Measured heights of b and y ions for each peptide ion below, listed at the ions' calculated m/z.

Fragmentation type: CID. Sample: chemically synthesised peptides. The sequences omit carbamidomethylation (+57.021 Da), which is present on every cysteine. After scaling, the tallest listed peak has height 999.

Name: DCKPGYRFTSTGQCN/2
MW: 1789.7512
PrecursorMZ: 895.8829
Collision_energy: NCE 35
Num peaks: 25
276.065 40 b2
293.091 30 y2
404.160 20 b3
478.171 20 y4
579.219 20 y5
666.251 40 y6
685.812 50 b12²⁺
694.307 70 y12²⁺
749.841 200 b13²⁺
758.354 150 y13²⁺
767.299 130 y7
829.856 629 b14²⁺
838.369 999 y14²⁺
877.398 80 b7
914.367 20 y8
1024.467 40 b8
1070.468 80 y9
1125.515 60 b9
1212.547 30 b10
1233.532 10 y10
1290.553 30 y11
1313.594 40 b11
1370.616 250 b12
1387.606 490 y12
1498.674 60 b13

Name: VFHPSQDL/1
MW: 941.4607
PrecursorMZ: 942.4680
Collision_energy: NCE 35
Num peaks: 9
375.187 30 y3
384.203 330 b3
462.219 40 y4
481.256 10 b4
559.272 999 y5
568.288 40 b5
696.346 430 b6
811.373 410 b7
843.400 40 y7

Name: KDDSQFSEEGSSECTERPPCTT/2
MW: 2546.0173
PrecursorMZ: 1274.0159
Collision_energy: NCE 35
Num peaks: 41
359.156 20 b3
446.188 30 b4
478.197 40 y4
574.247 40 b5
575.249 699 y5
669.277 30 y11²⁺
713.784 30 b13²⁺
721.315 110 b6
731.350 500 y6
805.825 10 y14²⁺
808.347 50 b7
860.393 180 y7
937.390 170 b8
961.441 340 y8
986.895 30 b17²⁺
987.396 40 y17²⁺
1035.421 40 b18²⁺
1066.432 490 b9
1083.948 40 b19²⁺
1094.942 30 y19²⁺
1121.471 599 y9
1123.454 120 b10
1152.455 20 y20²⁺
1163.963 140 b20²⁺
1209.969 50 y21²⁺
1210.486 200 b11
1214.487 290 b21²⁺
1250.514 280 y10
1297.518 60 b12
1337.546 460 y11
1424.578 210 y12
1426.560 220 b13
1481.599 999 y13
1586.591 80 b14
1610.642 480 y14
1687.639 50 b15
1739.685 220 y15
1816.681 260 b16
1826.717 509 y16
1972.782 410 b17
1973.785 440 y17

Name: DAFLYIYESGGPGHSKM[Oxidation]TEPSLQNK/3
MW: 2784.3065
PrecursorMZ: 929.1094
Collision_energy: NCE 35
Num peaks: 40
334.140 120 b3
447.224 90 b4
502.298 10 y4
589.330 10 y5
596.306 20 y10²⁺
610.287 160 b5
639.822 90 y11²⁺
686.383 280 y6
708.351 50 y12²⁺
723.371 120 b6
736.862 20 y13²⁺
785.388 150 y14²⁺
797.862 20 b15²⁺
813.899 180 y15²⁺
815.426 80 y7
842.410 260 y16²⁺
861.910 40 b16²⁺
886.435 490 b7
916.473 50 y8
950.447 110 y18²⁺
985.951 20 b18²⁺
1015.477 70 b8
1031.979 999 y19²⁺
1050.473 180 b19²⁺
1063.509 50 y9
1088.521 759 y20²⁺
1102.509 50 b9
1142.515 20 b21²⁺
1159.531 20 b10
1170.052 959 y21²⁺
1191.604 10 y10
1199.057 30 b22²⁺
1216.552 30 b11
1226.594 290 y22²⁺
1263.086 50 b23²⁺
1278.636 20 y11
1300.129 60 y23²⁺
1320.108 60 b24²⁺
1507.685 40 b14
1594.717 10 b15

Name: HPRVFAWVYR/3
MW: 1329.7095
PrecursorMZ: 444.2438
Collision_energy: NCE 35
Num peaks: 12
175.119 10 y1
319.182 20 b5²⁺
338.182 40 y2
354.701 30 b6²⁺
437.251 70 y3
497.275 30 b8²⁺
548.806 20 y8²⁺
597.333 999 y9²⁺
623.330 40 y4
637.357 10 b5
694.367 10 y5
708.394 20 b6